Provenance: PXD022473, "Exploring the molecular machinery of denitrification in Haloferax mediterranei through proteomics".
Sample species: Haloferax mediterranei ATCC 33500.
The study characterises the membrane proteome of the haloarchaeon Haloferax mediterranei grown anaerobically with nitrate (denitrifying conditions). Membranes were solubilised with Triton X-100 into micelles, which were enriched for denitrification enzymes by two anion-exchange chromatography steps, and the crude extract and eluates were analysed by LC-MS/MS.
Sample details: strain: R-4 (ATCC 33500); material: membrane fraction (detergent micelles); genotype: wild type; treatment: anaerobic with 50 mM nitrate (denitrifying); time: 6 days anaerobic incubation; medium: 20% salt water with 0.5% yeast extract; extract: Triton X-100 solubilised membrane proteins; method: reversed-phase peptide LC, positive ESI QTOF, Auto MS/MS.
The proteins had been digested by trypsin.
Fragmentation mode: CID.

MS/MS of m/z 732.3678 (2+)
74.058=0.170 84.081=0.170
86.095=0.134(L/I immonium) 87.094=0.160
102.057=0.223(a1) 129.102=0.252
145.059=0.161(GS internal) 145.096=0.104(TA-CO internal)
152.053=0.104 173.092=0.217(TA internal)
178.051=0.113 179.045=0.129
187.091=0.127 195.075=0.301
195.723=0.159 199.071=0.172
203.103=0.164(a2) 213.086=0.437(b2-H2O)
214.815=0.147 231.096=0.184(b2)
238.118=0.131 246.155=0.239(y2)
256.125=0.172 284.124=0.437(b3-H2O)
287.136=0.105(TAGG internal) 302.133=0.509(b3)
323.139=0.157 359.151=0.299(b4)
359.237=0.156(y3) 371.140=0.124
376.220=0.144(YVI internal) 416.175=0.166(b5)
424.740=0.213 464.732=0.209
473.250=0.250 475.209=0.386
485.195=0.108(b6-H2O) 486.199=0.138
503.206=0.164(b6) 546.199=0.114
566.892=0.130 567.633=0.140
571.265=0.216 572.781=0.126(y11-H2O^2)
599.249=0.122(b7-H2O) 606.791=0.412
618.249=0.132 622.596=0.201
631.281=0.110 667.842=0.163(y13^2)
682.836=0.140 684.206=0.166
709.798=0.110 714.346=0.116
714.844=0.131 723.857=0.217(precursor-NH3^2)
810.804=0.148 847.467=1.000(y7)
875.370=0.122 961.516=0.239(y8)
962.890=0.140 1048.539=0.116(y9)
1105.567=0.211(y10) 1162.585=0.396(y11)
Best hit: (+42.01)-STAGGSNPEYVIAR
Estimated probability: 90%
Runners-up: none close
Molecular formula: C62H98N18O23 | Theoretical neutral mass: 1462.7052 Da | Backbone bonds with an ion: 9 of 13 | Species: Haloferax mediterranei | Precursor neutral mass: 1462.721 Da | Order not shown by the fragments: P8-V11, A13-R14